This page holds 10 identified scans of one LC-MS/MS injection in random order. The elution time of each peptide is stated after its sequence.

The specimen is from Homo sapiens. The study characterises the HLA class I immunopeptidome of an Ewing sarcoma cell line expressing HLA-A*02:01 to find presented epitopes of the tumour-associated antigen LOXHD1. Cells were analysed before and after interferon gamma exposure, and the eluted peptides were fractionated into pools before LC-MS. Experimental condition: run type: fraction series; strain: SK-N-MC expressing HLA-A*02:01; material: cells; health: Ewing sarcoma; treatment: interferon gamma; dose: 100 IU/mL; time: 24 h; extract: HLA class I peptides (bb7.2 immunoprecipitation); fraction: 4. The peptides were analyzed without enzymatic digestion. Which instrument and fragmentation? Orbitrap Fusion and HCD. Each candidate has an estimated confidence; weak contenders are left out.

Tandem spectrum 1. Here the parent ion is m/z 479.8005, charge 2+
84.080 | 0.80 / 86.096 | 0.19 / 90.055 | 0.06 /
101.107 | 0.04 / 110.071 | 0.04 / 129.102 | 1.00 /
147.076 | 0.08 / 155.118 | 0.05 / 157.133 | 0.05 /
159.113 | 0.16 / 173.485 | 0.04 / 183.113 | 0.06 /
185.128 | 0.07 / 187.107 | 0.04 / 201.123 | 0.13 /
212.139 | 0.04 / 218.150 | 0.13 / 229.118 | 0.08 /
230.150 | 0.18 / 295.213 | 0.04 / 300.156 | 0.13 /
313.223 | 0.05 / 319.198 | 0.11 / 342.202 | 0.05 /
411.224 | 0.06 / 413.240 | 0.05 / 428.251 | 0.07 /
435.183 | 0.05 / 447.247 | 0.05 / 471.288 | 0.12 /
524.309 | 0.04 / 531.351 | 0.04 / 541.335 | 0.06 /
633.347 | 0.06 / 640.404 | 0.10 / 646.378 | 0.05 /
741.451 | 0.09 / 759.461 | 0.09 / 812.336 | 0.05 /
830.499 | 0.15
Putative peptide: KAIDLVTKA (confidence 0.99)
Identified fragments:
- 84.080: immonium K-NH3
- 86.096: immonium L/I
- 830.499: y8
- 300.156: internal AID
- 218.150: y2
- 201.123: y2-NH3
- 471.288: prec-NH3^2+
- 319.198: y3
- 640.404: b6
- 759.461: y7
- 741.451: b7
- 428.251: b4
- 183.113: b2-NH3
- 541.335: b5
- 411.224: b4-NH3
- 90.055: y1
- 313.223: b3
- 646.378: y6
- 413.240: internal AIDL
- 342.202: internal IDL
- 101.107: a1
- 531.351: y5
- 295.213: b3-H2O
- 524.309: b5-NH3
Recorded at 36.8 min

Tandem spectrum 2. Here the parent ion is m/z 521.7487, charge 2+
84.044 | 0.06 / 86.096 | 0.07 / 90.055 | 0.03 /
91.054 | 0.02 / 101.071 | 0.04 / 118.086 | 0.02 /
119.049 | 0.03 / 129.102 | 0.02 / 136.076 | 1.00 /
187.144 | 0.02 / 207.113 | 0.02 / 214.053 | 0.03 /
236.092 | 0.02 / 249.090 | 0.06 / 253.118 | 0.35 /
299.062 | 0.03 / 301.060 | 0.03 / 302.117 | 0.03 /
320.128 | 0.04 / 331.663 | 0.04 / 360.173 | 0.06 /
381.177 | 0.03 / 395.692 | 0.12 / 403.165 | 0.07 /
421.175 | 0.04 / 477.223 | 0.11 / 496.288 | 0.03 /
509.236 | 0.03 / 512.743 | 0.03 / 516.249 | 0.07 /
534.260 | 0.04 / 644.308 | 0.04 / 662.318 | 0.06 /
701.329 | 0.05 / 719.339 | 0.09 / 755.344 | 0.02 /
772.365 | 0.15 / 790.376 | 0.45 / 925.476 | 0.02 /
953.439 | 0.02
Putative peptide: TM[+15.9949]ATIQGAYA (confidence 0.99)
Identified fragments:
- 136.076: immonium Y
- 790.376: b8
- 253.118: y2
- 772.365: b8-H2O
- 719.339: b7
- 516.249: b5-H2O
- 403.165: b4-H2O
- 86.096: immonium L/I
- 249.090: b2
- 662.318: b6
- 84.044: immonium Q-NH3
- 701.329: b7-H2O
- 421.175: b4
- 644.308: b6-H2O
- 534.260: b5
- 101.071: immonium Q
- 320.128: b3
- 512.743: prec-H2O^2+
- 381.177: y4
- 90.055: y1
- 302.117: b3-H2O
- 509.236: y5
- 953.439: b9
Recorded at 45.0 min

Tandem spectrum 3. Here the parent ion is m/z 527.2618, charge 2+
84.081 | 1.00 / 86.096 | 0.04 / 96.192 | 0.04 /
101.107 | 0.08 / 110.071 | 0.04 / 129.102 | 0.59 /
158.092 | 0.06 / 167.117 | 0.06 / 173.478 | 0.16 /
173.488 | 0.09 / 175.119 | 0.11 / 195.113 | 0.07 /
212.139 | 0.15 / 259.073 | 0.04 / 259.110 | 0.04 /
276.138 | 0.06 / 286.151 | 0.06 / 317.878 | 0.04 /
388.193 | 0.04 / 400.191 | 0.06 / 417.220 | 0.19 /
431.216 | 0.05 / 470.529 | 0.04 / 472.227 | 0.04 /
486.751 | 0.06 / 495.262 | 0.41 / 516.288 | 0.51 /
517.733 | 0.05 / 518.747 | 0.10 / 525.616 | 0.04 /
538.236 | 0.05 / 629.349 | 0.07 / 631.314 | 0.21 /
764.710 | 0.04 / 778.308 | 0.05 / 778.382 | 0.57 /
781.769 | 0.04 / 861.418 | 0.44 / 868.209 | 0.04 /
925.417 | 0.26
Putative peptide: KM[+15.9949]FDVGGQR (confidence 0.99)
Identified fragments:
- 84.081: immonium K-NH3
- 778.382: y7
- 516.288: y5
- 861.418: y8-CH4SO
- 495.262: prec-CH4SO^2+
- 925.417: y8
- 631.314: y6
- 417.220: y4
- 212.139: b2-CH4SO
- 175.119: y1
- 518.747: prec-NH3^2+
- 101.107: a1
- 158.092: y1-NH3
- 276.138: b2
- 400.191: y4-NH3
- 286.151: y2-NH3
- 538.236: b4
- 259.110: b2-NH3
Recorded at 24.8 min

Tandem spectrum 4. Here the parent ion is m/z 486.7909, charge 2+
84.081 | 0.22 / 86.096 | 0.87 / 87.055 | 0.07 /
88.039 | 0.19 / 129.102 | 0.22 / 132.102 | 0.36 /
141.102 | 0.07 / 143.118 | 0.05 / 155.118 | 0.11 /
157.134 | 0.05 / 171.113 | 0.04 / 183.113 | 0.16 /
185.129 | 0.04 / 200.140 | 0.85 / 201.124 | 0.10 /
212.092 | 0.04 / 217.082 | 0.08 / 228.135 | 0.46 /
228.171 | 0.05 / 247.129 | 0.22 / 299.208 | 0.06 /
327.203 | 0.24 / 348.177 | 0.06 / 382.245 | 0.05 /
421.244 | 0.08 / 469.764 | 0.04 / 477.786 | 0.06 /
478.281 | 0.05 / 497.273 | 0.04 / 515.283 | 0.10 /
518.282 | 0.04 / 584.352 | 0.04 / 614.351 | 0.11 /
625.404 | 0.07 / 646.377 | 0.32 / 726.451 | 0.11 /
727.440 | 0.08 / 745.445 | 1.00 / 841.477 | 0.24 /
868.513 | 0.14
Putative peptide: NLVKGLTDL (confidence 0.99)
Identified fragments:
- 745.445: y7
- 86.096: immonium L/I
- 200.140: a2
- 228.135: b2
- 132.102: y1
- 646.377: y6
- 327.203: b3
- 841.477: b8
- 247.129: y2
- 84.081: immonium K-NH3
- 88.039: immonium D
- 726.451: b7
- 421.244: b8^2+
- 217.082: internal TD
- 727.440: y7-H2O
- 625.404: b6
- 87.055: a1
- 348.177: y3
- 477.786: prec-H2O^2+
- 299.208: a3
- 228.171: internal VK
- 143.118: internal GL-CO
- 478.281: prec-NH3^2+
- 171.113: internal GL
- 518.282: y5
Recorded at 67.7 min

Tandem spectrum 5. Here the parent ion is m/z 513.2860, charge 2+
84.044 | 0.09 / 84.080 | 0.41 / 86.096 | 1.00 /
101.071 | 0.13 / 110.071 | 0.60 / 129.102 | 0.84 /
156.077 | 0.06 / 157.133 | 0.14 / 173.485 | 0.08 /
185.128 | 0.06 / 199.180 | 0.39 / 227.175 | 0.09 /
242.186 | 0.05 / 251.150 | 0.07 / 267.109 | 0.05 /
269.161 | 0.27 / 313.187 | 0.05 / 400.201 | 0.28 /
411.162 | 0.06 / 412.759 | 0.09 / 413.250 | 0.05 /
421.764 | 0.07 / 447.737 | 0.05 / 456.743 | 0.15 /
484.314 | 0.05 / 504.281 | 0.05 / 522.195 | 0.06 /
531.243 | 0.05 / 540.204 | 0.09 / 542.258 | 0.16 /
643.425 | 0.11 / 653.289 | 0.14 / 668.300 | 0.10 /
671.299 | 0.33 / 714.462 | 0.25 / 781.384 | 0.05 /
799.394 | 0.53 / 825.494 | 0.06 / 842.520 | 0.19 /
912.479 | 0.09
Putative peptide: LLKEGSEHL (confidence 0.98)
Identified fragments:
- 86.096: immonium L/I
- 110.071: immonium H
- 799.394: y7
- 84.080: immonium K-NH3
- 199.180: a2
- 671.299: y6
- 400.201: y7^2+
- 269.161: y2
- 542.258: y5
- 456.743: y8^2+
- 653.289: y6-H2O
- 912.479: y8
- 84.044: immonium E-H2O
- 227.175: b2
- 251.150: y2-H2O
- 411.162: internal GSEH
- 447.737: b8^2+
- 781.384: y7-H2O
- 484.314: b4
- 504.281: prec-H2O^2+
- 242.186: internal LK
- 267.109: internal EH
Recorded at 31.5 min

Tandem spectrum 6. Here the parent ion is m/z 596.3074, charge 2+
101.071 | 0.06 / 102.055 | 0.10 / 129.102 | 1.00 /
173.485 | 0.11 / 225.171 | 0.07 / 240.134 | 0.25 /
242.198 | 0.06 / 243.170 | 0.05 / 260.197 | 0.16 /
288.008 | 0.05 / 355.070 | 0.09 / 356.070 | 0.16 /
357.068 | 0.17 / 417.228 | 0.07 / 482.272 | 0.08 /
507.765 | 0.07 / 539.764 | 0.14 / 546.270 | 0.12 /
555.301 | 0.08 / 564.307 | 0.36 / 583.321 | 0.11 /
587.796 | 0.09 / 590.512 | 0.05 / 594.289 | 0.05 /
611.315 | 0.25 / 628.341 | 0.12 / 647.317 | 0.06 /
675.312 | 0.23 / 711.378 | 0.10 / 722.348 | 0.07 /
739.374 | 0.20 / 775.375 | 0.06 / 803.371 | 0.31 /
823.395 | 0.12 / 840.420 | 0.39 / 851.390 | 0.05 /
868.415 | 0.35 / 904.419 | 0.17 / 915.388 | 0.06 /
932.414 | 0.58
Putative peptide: RLM[+15.9949]EEQEKL (confidence 0.99)
Identified fragments:
- 932.414: b7
- 564.307: prec-CH4SO^2+
- 868.415: b7-CH4SO
- 803.371: b6
- 611.315: b5-CH4SO
- 675.312: b5
- 739.374: b6-CH4SO
- 904.419: a7
- 260.197: y2
- 546.270: b4
- 102.055: immonium E
- 587.796: prec-NH3^2+
- 482.272: b4-CH4SO
- 417.228: b3
- 915.388: b7-NH3
- 101.071: immonium Q
- 775.375: y6
- 647.317: a5
- 242.198: a2
- 243.170: y2-NH3
Recorded at 27.3 min

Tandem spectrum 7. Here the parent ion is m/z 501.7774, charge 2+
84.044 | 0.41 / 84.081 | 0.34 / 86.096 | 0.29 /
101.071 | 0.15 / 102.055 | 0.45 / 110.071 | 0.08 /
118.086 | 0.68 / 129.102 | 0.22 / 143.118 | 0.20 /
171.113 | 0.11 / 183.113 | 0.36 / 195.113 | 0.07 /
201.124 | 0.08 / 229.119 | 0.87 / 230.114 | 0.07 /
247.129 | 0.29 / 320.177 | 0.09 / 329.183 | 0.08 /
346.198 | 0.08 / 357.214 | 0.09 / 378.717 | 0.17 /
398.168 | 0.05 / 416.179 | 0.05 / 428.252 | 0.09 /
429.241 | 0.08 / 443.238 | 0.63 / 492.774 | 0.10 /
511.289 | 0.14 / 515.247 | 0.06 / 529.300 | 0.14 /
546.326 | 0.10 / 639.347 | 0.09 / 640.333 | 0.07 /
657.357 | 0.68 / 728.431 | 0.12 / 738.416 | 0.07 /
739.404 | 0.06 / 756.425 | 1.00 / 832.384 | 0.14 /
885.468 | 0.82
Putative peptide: KIDATQVEV (confidence 0.99)
Identified fragments:
- 756.425: b7
- 229.119: y2-H2O
- 885.468: b8
- 657.357: b6
- 118.086: y1
- 443.238: b8^2+
- 102.055: immonium E
- 84.044: immonium E-H2O
- 84.081: immonium K-NH3
- 86.096: immonium L/I
- 247.129: y2
- 378.717: b7^2+
- 101.071: immonium Q
- 511.289: b5-H2O
- 529.300: b5
- 728.431: a7
- 492.774: prec-H2O^2+
- 357.214: b3
- 639.347: b6-H2O
- 428.252: b4
- 320.177: b6-H2O^2+
- 346.198: y3
- 329.183: b6^2+
- 230.114: internal TQ
- 738.416: b7-H2O
- 640.333: b6-NH3
- 739.404: b7-NH3
- 416.179: internal DATQ
Recorded at 43.9 min

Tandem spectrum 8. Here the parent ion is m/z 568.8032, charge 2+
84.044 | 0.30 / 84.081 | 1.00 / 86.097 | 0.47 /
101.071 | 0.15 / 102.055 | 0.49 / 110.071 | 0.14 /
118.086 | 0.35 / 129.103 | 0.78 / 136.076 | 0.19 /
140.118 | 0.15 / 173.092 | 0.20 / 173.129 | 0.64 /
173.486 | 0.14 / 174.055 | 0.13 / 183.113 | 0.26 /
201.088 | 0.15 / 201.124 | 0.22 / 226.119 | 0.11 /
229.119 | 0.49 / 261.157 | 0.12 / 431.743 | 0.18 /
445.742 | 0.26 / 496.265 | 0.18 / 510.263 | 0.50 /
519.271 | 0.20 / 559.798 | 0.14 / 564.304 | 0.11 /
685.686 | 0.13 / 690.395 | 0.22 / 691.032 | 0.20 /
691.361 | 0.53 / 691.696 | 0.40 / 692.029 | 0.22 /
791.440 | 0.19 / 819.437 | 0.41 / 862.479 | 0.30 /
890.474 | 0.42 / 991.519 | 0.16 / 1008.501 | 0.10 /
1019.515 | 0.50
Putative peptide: KLRYEEAEV (confidence 0.99)
Identified fragments:
- 84.081: immonium K-NH3
- 510.263: b8^2+
- 1019.515: b8
- 102.055: immonium E
- 229.119: y2-H2O
- 86.097: immonium L/I
- 890.474: b7
- 819.437: b6
- 118.086: y1
- 862.479: a7
- 84.044: immonium E-H2O
- 445.742: b7^2+
- 690.395: b5
- 136.076: immonium Y
- 791.440: a6
- 991.519: a8
- 559.798: prec-H2O^2+
- 1008.501: y8
Recorded at 35.0 min

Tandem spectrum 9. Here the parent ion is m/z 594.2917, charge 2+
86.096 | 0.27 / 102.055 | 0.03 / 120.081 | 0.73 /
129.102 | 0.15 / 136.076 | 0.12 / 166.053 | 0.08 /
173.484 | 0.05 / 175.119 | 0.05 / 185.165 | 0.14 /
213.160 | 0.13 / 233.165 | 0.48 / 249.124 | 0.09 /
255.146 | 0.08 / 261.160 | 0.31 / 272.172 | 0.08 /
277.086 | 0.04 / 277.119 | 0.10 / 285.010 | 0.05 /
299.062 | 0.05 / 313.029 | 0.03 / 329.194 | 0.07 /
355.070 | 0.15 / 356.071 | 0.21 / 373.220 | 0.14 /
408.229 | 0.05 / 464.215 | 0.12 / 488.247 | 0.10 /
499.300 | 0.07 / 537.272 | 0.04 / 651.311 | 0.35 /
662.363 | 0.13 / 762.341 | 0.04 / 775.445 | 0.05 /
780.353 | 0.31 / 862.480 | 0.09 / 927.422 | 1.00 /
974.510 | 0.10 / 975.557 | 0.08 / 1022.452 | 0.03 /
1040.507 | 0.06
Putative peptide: FLFEYDTPR (confidence 0.99)
Identified fragments:
- 927.422: y7
- 120.081: immonium F
- 233.165: a2
- 651.311: y5
- 261.160: b2
- 780.353: y6
- 86.096: immonium L/I
- 373.220: y3
- 464.215: y7^2+
- 136.076: immonium Y
- 488.247: y4
- 277.119: internal FE
- 249.124: internal FE-CO
- 255.146: y2-NH3
- 272.172: y2
- 1040.507: y8
- 408.229: b3
- 175.119: y1
- 537.272: b4
- 762.341: y6-H2O
- 102.055: immonium E
Recorded at 72.6 min

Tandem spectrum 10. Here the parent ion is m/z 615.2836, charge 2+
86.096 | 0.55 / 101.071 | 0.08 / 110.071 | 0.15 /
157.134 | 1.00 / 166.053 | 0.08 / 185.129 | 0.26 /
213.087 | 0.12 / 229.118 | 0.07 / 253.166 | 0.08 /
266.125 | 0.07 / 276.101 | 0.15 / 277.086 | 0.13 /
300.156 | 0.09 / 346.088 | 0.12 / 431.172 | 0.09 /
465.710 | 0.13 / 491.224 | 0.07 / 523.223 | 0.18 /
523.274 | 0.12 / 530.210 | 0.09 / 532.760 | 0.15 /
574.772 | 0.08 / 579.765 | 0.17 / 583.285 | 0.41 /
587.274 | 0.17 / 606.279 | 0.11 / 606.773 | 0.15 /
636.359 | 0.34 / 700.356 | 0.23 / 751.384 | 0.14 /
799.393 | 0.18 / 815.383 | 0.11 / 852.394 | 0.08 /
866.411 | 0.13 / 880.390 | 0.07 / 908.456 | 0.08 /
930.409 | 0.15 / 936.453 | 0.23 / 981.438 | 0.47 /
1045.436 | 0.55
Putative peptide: ALDDDIRHQM[+15.9949] (confidence 0.99)
Identified fragments:
- 157.134: a2
- 1045.436: y8
- 86.096: immonium L/I
- 981.438: y8-CH4SO
- 583.285: prec-CH4SO^2+
- 636.359: y5-CH4SO
- 185.129: b2
- 700.356: y5
- 936.453: b8
- 523.223: y8^2+
- 799.393: b7
- 587.274: y4
- 579.765: y9^2+
- 532.760: b9^2+
- 276.101: y2-H2O
- 110.071: immonium H
- 930.409: y7
- 606.773: prec-NH3^2+
- 751.384: y6-CH4SO
- 465.710: y7^2+
- 866.411: y7-CH4SO
- 277.086: y2-NH3
- 523.274: y4-CH4SO
- 346.088: internal DDD
- 815.383: y6
- 606.279: prec-H2O^2+
- 530.210: b5
- 431.172: y3
- 300.156: b3
- 166.053: y1
- 101.071: immonium Q
- 908.456: a8
- 229.118: internal LD
- 491.224: y8-CH4SO^2+
- 266.125: internal HQ
Recorded at 29.9 min